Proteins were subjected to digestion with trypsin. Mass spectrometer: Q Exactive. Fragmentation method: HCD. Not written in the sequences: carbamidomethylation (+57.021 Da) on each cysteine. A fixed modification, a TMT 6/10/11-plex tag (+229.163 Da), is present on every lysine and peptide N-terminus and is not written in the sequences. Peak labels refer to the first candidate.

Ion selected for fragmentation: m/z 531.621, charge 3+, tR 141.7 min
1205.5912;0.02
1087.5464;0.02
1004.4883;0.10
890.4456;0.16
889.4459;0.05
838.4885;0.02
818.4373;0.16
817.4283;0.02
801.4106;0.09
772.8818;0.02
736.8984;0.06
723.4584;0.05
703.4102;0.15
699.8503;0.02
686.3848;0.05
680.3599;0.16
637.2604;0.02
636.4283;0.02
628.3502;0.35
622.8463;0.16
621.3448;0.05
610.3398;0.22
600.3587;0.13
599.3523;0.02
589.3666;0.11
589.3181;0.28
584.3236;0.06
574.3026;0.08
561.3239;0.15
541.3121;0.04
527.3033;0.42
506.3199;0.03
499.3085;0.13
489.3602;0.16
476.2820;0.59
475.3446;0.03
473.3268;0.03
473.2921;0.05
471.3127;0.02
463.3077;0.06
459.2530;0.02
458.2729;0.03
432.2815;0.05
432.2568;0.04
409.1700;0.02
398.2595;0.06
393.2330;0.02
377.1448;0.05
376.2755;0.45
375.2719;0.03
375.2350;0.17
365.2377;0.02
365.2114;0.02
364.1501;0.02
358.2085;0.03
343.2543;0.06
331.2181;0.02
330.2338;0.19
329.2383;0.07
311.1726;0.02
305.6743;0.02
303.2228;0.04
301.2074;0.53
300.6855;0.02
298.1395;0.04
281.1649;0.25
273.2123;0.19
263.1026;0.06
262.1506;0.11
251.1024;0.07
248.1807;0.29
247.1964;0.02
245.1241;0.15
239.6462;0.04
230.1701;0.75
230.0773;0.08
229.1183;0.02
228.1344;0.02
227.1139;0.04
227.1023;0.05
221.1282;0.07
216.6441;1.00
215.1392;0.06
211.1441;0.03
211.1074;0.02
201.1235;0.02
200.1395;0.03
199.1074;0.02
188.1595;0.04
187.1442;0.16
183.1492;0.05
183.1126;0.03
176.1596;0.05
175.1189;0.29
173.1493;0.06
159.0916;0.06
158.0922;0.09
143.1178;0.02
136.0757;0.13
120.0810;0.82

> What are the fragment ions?
Imm-F at 120.0810, intact tag at 230.1701, y4+ at 476.2820, b1+ at 301.2074, b3+ at 527.3033, b4+ at 628.3502, y1+ at 175.1189, b4-H2O+ at 610.3398, a1+ at 273.2123, y3+ at 375.2350, b6+ at 890.4456, y7+ at 818.4373, internal IT-CO at 187.1442, y2-NH3+ at 245.1241, y6+ at 703.4102, a3+ at 499.3085, a4+ at 600.3587, y2+ at 262.1506, y5+ at 589.3666, b7+ at 1004.4883, y7-NH3+ at 801.4106, y1-NH3+ at 158.0922, internal DN at 230.0773, internal FD at 263.1026, internal IT at 215.1392, b2+ at 398.2595, internal FDN at 377.1448, y6-NH3+ at 686.3848, internal PE at 227.1023, internal IS-H2O at 183.1126, y3-NH3+ at 358.2085, internal NI-CO at 200.1395, y4-H2O+ at 458.2729, y4-NH3+ at 459.2530, internal NI at 228.1344, internal TFD at 364.1501, internal IS at 201.1235, internal PE-CO at 199.1074

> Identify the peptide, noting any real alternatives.
1) APETFDNITISR 99%

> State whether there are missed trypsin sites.
No, none.

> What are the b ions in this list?
b1, b2, b3, b4, b6 and b7.

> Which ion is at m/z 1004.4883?
That's b7+ at m/z 1004.4883, in other words the first 7 residues (APETFDN), charge 1+.

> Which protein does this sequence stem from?
Sodium-dependent phosphate transport protein 2B (SLC34A2, O95436), residues 661 to 672.